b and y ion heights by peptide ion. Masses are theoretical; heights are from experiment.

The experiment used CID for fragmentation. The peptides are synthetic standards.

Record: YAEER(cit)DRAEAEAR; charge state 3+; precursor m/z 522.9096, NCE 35
175.119: 1.0 [y1];
235.108: 24.0 [b2];
246.156: 7.0 [y2];
288.143: 1.0 [y5^2];
323.661: 5.0 [y6^2];
364.150: 5.0 [b3];
375.199: 10.0 [y3];
383.156: 1.0 [b6^2];
401.712: 1.0 [y7^2];
446.236: 30.0 [y4];
459.225: 5.0 [y8^2];
461.207: 15.0 [b7^2];
493.193: 14.0 [b4];
496.725: 12.0 [b8^2];
537.768: 5.0 [y9^2];
561.247: 8.0 [b9^2];
575.278: 28.0 [y5];
596.765: 3.0 [b10^2];
602.289: 31.0 [y10^2];
646.315: 25.0 [y6];
650.278: 3.0 [b5];
661.286: 4.0 [b11^2];
666.811: 100.0 [y11^2];
702.329: 39.0 [y12^2];
765.305: 2.0 [b6];
921.406: 2.0 [b7];
992.443: 2.0 [b8]

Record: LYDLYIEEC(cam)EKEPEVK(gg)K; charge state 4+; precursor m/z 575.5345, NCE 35
244.663: 2.0 [y3^2];
277.155: 17.0 [b2];
357.711: 63.0 [y5^2];
389.251: 12.0 [y2];
392.182: 21.0 [b3];
420.880: 13.0 [y9^3];
422.232: 1.0 [y6^2];
463.894: 7.0 [y10^3];
486.280: 8.0 [y7^2];
488.319: 21.0 [y3];
505.266: 20.0 [b4];
506.908: 19.0 [y11^3];
544.603: 48.0 [y12^3];
550.801: 14.0 [y8^2];
598.957: 33.0 [y13^3];
617.362: 7.0 [y4];
630.816: 48.0 [y9^2];
636.652: 18.0 [y14^3];
668.329: 44.0 [b5];
674.994: 100.0 [y15^3];
695.338: 57.0 [y10^2];
714.414: 20.0 [y5];
718.342: 3.0 [b16^3];
728.837: 27.0 [b11^2];
759.859: 42.0 [y11^2];
781.413: 30.0 [b6];
793.358: 27.0 [b12^2];
816.401: 13.0 [y12^2];
843.457: 2.0 [y6];
897.933: 22.0 [y13^2];
906.406: 4.0 [b14^2];
910.456: 6.0 [b7];
954.475: 2.0 [y14^2];
955.940: 2.0 [b15^2];
1039.498: 2.0 [b8]

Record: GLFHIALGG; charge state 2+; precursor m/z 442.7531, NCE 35
133.061: 18.0 [y2];
171.113: 8.0 [b2];
228.124: 2.0 [b4^2];
246.145: 24.0 [y3];
317.182: 3.0 [y4];
318.181: 2.0 [b3];
320.184: 2.0 [b6^2];
357.700: 10.0 [y7^2];
376.726: 29.0 [b7^2];
405.237: 73.0 [b8^2];
414.242: 16.0 [y8^2];
430.266: 5.0 [y5];
455.240: 3.0 [b4];
567.325: 3.0 [y6];
568.324: 7.0 [b5];
639.361: 32.0 [b6];
714.393: 18.0 [y7];
752.445: 100.0 [b7];
809.467: 5.0 [b8]

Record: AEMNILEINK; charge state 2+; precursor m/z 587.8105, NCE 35
261.156: 62.8 [y2];
374.240: 65.7 [y3];
446.170: 8.6 [b4];
487.771: 34.3 [y8^2];
503.282: 8.6 [y4];
552.292: 8.6 [y9^2];
559.254: 62.8 [b5];
616.366: 54.3 [y5];
801.381: 65.7 [b7];
914.465: 100.0 [b8];
974.534: 11.4 [y8];
1028.508: 31.4 [b9]

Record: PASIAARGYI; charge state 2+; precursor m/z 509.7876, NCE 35
169.097: 23.0 [b2];
256.129: 17.0 [b3];
295.165: 4.0 [y2];
334.198: 6.0 [b7^2];
352.187: 7.0 [y3];
362.709: 2.0 [b8^2];
369.213: 13.0 [b4];
382.227: 2.0 [y7^2];
425.743: 3.0 [y8^2];
440.250: 16.0 [b5];
444.240: 51.0 [b9^2];
579.325: 47.0 [y5];
650.362: 95.0 [y6];
667.389: 11.0 [b7];
724.410: 7.0 [b8];
763.446: 22.0 [y7];
850.478: 100.0 [y8];
887.473: 17.0 [b9];
921.515: 18.0 [y9]

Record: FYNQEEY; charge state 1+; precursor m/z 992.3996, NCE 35
311.124: 3.0 [y2];
425.182: 5.0 [b3];
553.241: 18.0 [b4];
568.225: 4.0 [y4];
682.268: 75.0 [y5];
811.326: 100.0 [b6];
845.331: 2.0 [y6]

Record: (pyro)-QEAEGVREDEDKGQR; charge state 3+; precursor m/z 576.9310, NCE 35
175.119: 5.0 [y1];
180.603: 1.0 [y3^2];
241.082: 8.0 [b2];
244.651: 27.0 [y4^2];
302.164: 41.0 [y5^2];
303.178: 7.0 [y2];
312.119: 23.0 [b3];
360.199: 84.0 [y3];
366.685: 26.0 [y6^2];
424.199: 34.0 [y7^2];
441.162: 7.0 [b4];
488.294: 39.0 [y4];
498.183: 13.0 [b5];
499.215: 2.0 [b9^2];
563.736: 4.0 [b10^2];
566.771: 57.0 [y9^2];
597.251: 2.0 [b6];
603.321: 19.0 [y5];
616.305: 19.0 [y10^2];
644.816: 100.0 [y11^2];
709.337: 46.0 [y12^2];
744.856: 42.0 [y13^2];
753.353: 6.0 [b7];
777.837: 3.0 [b14^2];
809.377: 3.0 [y14^2];
847.390: 2.0 [y7];
882.395: 18.0 [b8];
976.433: 3.0 [y8];
997.422: 43.0 [b9];
1126.465: 22.0 [b10];
1241.492: 20.0 [b11]

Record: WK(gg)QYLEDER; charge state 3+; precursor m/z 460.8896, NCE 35
175.119: 4.0 [y1];
274.619: 5.0 [y4^2];
304.162: 12.0 [y2];
331.161: 7.0 [y5^2];
360.677: 7.0 [b4^2];
412.693: 7.0 [y6^2];
417.219: 73.0 [b5^2];
419.188: 28.0 [y3];
429.224: 6.0 [b2];
476.722: 3.0 [y7^2];
481.740: 17.0 [b6^2];
539.254: 8.0 [b7^2];
548.231: 100.0 [y4];
557.283: 6.0 [b3];
597.791: 2.0 [y8^2];
603.775: 2.0 [b8^2];
661.315: 9.0 [y5];
720.346: 10.0 [b4];
833.430: 6.0 [b5]

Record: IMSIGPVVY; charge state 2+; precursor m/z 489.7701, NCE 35
182.081: 48.0 [y1];
245.132: 5.0 [b2];
281.150: 16.0 [y2];
332.164: 7.0 [b3];
445.248: 13.0 [b4];
477.271: 6.0 [y4];
502.269: 3.0 [b5];
534.292: 27.0 [y5];
599.322: 1.0 [b6];
647.376: 10.0 [y6];
698.391: 24.0 [b7];
734.408: 3.0 [y7];
797.459: 100.0 [b8]

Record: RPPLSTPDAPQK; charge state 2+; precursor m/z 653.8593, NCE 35
254.161: 1.0 [b2];
275.171: 2.0 [y2];
372.224: 16.0 [y3];
443.261: 58.0 [y4];
464.298: 2.0 [b4];
468.251: 2.0 [b9^2];
516.777: 2.0 [b10^2];
551.330: 2.0 [b5];
575.809: 3.0 [y11^2];
580.807: 1.0 [b11^2];
864.457: 100.0 [b8];
935.495: 40.0 [b9];
1032.547: 1.0 [b10];
1053.557: 3.0 [y10];
1150.610: 6.0 [y11];
1160.606: 10.0 [b11]

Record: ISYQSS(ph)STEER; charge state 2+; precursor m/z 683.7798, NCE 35
304.162: 17.0 [y2];
311.146: 3.0 [y5^2];
364.187: 5.0 [b3];
433.204: 16.0 [y3];
492.245: 25.0 [b4];
502.190: 4.0 [y8^2];
534.252: 17.0 [y4];
579.277: 5.0 [b5];
583.722: 100.0 [y9^2];
621.284: 18.0 [y5];
627.238: 19.0 [y10^2];
788.282: 22.0 [y6];
875.314: 45.0 [y7];
934.355: 7.0 [b8];
1003.373: 3.0 [y8];
1063.398: 4.0 [b9];
1166.436: 13.0 [y9];
1192.441: 7.0 [b10];
1253.468: 3.0 [y10]

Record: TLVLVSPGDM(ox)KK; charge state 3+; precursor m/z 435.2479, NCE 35
215.139: 11.0 [b2];
314.207: 3.0 [b3];
346.176: 2.0 [y6^2];
389.692: 1.0 [y7^2];
495.768: 11.0 [y9^2];
545.302: 100.0 [y10^2];
601.844: 1.0 [y11^2]

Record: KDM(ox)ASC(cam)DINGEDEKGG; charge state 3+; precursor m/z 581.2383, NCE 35
231.604: 2.0 [b4^2];
244.129: 2.0 [b2];
261.156: 8.0 [y3];
275.121: 2.0 [b5^2];
317.638: 2.0 [y6^2];
346.148: 10.0 [y7^2];
355.136: 3.0 [b6^2];
390.198: 13.0 [y4];
391.165: 6.0 [b3];
403.170: 51.0 [y8^2];
412.649: 13.0 [b7^2];
459.712: 18.0 [y9^2];
462.202: 15.0 [b4];
469.191: 54.0 [b8^2];
505.225: 49.0 [y5];
517.225: 25.0 [y10^2];
526.213: 49.0 [b9^2];
549.234: 21.0 [b5];
554.724: 29.0 [b10^2];
597.241: 8.0 [y11^2];
619.245: 25.0 [b11^2];
634.268: 21.0 [y6];
640.757: 5.0 [y12^2];
676.275: 11.0 [y13^2];
691.289: 61.0 [y7];
709.264: 8.0 [b6];
741.280: 18.0 [b13^2];
749.793: 6.0 [y14^2];
805.332: 100.0 [y8];
807.306: 28.0 [y15^2];
824.291: 54.0 [b7];
833.838: 8.0 [b15^2];
918.416: 2.0 [y9];
937.375: 30.0 [b8];
1033.443: 3.0 [y10];
1051.418: 4.0 [b9]